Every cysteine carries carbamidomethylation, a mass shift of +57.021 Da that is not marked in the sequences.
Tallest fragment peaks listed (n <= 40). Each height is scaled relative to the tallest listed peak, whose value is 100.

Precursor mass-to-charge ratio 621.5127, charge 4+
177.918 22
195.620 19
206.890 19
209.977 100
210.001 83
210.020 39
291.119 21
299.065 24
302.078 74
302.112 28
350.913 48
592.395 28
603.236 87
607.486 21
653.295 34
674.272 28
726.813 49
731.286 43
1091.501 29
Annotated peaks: y9 1091.501, y11(2+) 653.295, y12(2+) 726.813, b5 603.236, b6 674.272, b7 731.286
Matches: {"DRSEDAGNDAM[Oxidation]DVDDEQQSNKK": "90%"}
Precursor mass error: +2.7 ppm
Intensity explained: 34%
Cleavages seen: 6 of 21
Order not fixed by the main ion series: D1-D5, N8-A10, D12-V13, D14-K22

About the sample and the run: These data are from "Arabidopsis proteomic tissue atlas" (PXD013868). Sample species: Arabidopsis thaliana. Conditions of this sample: strain: Columbia-0; genotype: wild type. Proteolytic enzyme: trypsin. Fragmentation by HCD; spectra measured on Q Exactive HF.